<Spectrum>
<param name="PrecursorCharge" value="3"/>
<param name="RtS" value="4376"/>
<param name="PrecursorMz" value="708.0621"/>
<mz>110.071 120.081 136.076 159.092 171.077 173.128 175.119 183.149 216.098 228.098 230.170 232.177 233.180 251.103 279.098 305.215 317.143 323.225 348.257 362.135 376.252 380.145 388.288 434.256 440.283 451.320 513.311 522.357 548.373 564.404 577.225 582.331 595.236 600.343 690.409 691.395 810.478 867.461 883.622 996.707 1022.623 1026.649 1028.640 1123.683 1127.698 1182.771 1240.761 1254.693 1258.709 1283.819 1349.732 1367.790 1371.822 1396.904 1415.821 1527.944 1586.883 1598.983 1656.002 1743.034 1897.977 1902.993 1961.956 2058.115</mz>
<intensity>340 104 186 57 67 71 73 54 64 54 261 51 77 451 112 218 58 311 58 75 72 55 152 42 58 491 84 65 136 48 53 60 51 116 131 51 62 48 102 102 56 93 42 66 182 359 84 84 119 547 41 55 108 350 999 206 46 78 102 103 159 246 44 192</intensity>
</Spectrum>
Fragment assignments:
136.08 → Y immonium
216.10 → internal SGA
251.10 → a2
279.10 → b2
305.22 → whole tag
317.14 → internal TSGA
362.14 → b3-H2O
380.15 → b3
451.32 → y1
577.23 → b6-H2O
595.24 → b6
883.62 → y2
996.71 → y3
1182.77 → y5
1283.82 → y6
1396.90 → y7
1527.94 → y8
1598.98 → y9
1656.00 → y10
1743.03 → y11
Match: DYTSGAMLTGELK[TMTpro]K[TMTpro]
Match confidence: almost certain, 99%
Modifications: a TMTpro tag on K13 and a TMTpro tag on K14 | Elemental formula: C81[13C]14H158N18[15N]4O29S | Precursor mass error: +0.4 ppm | Explained intensity: 41% | Bond coverage: 11 of 13 | From protein: Tryptophan--tRNA ligase, cytoplasmic (Wars1, Q6P7B0) | Protein positions: 423-436 | Organism: Rattus norvegicus | Order not fixed by the main ion series: D1-Y2, G10-E11

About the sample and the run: Sample: Rattus norvegicus. Conditions of this sample: material: hippocampus; time: young adult (8 weeks old at start); tmt mix: ethanol gavage and water gavage rats; fraction: 1. The digesting enzyme was trypsin. Spectra from Q Exactive HF.